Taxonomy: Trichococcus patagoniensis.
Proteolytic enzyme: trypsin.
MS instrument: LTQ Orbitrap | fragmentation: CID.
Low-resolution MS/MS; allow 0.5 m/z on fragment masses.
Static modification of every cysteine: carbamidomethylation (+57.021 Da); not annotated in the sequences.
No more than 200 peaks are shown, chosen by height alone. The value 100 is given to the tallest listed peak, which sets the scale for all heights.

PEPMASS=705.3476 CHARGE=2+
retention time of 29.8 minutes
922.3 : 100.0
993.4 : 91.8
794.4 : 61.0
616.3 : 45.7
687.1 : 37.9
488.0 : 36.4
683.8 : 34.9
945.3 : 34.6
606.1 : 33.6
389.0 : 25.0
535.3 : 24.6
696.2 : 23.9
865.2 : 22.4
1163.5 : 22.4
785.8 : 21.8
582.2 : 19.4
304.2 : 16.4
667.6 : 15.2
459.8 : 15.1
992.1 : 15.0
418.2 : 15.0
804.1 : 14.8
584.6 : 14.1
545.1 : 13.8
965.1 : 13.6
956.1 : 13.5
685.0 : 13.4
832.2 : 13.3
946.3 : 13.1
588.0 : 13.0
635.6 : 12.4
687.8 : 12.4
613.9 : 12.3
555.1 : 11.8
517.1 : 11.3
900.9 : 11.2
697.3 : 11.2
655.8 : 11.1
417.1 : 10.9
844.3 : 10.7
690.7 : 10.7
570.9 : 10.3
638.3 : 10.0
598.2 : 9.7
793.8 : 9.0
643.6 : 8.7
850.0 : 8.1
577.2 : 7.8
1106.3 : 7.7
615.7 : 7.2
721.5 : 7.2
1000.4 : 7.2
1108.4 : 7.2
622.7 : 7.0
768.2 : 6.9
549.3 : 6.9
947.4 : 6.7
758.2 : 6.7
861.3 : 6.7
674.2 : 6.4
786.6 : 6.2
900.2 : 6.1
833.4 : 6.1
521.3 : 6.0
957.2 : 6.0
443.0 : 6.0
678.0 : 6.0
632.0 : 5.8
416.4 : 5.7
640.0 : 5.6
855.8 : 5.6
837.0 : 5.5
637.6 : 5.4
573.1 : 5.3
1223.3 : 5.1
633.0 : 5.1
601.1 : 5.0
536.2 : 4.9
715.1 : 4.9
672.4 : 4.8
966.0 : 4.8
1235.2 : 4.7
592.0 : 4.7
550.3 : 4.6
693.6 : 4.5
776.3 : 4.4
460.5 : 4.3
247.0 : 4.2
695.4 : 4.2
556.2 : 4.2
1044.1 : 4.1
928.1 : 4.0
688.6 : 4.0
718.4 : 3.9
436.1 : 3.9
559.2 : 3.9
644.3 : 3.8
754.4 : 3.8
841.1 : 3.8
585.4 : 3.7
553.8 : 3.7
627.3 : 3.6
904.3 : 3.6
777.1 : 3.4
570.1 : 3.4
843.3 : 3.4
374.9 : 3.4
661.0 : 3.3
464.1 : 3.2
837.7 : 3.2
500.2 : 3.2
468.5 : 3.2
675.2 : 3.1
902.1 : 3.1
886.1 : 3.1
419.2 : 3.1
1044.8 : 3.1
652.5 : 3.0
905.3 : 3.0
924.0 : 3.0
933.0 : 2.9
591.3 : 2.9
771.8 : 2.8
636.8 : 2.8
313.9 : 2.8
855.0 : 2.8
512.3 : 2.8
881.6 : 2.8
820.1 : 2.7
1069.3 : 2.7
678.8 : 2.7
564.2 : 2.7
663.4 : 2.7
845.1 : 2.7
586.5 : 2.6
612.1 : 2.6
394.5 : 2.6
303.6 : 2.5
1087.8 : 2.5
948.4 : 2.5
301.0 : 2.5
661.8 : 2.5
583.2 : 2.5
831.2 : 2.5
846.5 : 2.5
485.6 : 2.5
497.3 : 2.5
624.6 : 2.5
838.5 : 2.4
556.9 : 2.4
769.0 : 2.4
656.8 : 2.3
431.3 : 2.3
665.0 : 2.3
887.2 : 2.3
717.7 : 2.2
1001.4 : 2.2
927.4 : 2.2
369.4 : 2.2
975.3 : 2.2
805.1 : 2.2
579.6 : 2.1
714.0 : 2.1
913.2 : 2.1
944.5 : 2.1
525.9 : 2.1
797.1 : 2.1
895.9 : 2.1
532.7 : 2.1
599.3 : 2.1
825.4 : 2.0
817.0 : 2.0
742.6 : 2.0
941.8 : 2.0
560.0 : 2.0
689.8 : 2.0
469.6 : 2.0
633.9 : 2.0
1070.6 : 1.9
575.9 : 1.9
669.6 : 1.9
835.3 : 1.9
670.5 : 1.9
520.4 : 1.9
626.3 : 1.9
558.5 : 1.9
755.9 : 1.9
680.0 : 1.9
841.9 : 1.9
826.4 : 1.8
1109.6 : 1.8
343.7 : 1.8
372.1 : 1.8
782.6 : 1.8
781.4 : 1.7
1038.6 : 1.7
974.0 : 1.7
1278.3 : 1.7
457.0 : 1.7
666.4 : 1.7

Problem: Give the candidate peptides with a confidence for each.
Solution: VFGLAGASTGMNER
Est. probability: 0.99

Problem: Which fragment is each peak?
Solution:
* 418.2 = y3+
* 549.3 = y4+
* 606.1 = y5+
* 794.4 = y7+
* 865.2 = y8+
* 922.3 = y9+
* 993.4 = y10+
* 1163.5 = y12+
* 582.2 = y12++
* 655.8 = y13++
* 247.0 = b2+
* 417.1 = b4+
* 488.0 = b5+
* 545.1 = b6+
* 616.3 = b7+
* 861.3 = b10+
* 598.2 = b7-H2O+
* 304.2 = y2+ or b3+
* 696.2 = precursor-H2O++
* 419.2 = y3+ M+1
* 599.3 = b7-H2O+ M+1

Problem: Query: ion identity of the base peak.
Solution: Peak m/z 922.3 -> y9+: the last 9 residues (GASTGMNER), charge 1+.